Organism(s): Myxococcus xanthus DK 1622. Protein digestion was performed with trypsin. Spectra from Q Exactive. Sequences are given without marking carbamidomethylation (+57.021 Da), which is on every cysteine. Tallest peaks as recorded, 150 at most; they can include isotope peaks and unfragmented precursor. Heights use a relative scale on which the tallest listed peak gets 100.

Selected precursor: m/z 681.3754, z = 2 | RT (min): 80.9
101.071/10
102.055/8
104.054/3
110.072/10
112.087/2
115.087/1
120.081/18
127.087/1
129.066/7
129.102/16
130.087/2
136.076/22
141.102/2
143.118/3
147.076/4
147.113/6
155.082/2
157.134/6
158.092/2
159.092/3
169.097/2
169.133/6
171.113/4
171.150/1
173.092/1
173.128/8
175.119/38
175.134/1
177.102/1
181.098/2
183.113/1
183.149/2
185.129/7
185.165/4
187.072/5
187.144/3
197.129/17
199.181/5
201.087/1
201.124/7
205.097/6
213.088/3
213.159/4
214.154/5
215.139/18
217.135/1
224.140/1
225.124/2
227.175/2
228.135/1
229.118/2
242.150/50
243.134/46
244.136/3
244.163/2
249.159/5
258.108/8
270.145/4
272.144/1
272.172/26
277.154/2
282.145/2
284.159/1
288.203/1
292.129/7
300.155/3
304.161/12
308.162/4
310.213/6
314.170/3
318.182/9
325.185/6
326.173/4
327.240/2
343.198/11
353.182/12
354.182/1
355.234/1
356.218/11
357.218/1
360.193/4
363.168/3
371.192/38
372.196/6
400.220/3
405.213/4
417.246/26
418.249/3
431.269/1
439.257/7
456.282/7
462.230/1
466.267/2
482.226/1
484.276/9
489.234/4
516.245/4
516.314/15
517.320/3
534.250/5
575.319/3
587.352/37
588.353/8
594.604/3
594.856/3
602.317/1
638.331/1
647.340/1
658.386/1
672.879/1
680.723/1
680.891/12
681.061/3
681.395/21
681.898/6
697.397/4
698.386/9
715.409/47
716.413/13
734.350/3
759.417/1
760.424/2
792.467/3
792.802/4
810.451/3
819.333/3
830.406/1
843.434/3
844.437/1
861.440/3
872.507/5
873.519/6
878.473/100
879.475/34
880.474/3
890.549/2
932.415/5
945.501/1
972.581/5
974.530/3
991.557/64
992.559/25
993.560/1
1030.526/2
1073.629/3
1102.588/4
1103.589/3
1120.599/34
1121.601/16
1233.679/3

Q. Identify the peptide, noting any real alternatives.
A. GALELYQAVLER [99%]

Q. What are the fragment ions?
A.
- y1, 175.12
- y2, 304.16
- y3, 417.25
- y4, 516.31
- y5, 587.35
- y6, 715.41
- y7, 878.47
- y8, 991.56
- y9, 1120.60
- y10, 1233.68
- b2, 129.07
- b3, 242.15
- b4, 371.19
- b5, 484.28
- b6, 647.34
- b9, 945.50
- y1-NH3, 158.09
- y3-NH3, 400.22
- y6-H2O, 697.40
- y6-NH3, 698.39
- y7-NH3, 861.44
- y8-NH3, 974.53
- y9-H2O, 1102.59
- b3-H2O, 224.14
- b4-H2O, 353.18
- b5-H2O, 466.27
- a2, 101.07
- a3, 214.15
- a4, 343.20
- a5, 456.28
- internal-AV-CO, 143.12
- internal-AL-CO, 157.13
- internal-AV, 171.11
- internal-AL, 185.13
- internal-VL-CO, 185.17
- internal-VL, 213.16
- internal-LE-CO, 215.14
- internal-LE-H2O, 225.12
- internal-LE, 243.13
- internal-LY-CO, 249.16
- internal-LY, 277.15
- internal-YQ, 292.13
- internal-ALE, 314.17
- internal-LEL, 356.22
- internal-YQA, 363.17
- internal-LYQ, 405.21
- E immonium, 102.06
- R-NH3 immonium, 112.09
- Y immonium, 136.08
- internal-LE 13C, 244.14
- b4-H2O 13C, 354.18
- internal-LEL 13C, 357.22
- b4 13C, 372.20
- y3 13C, 418.25
- y4 13C, 517.32
- y5 13C, 588.35
- y6 13C, 716.41
- y7 13C, 879.48
- y7 13C2, 880.47
- y8 13C, 992.56
- y8 13C2, 993.56
- y9-H2O 13C, 1103.59
- y9 13C, 1121.60

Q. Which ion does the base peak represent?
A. The identity of the m/z 878.473 peak is y7: the last 7 residues (YQAVLER), charge 1+.

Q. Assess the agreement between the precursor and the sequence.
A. Against the calculated m/z of 681.3748, the error is +0.9 ppm.

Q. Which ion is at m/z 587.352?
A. m/z 587.352 is assigned as y5, that is, the last 5 residues (AVLER), charge 1+.

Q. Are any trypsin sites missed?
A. None were missed.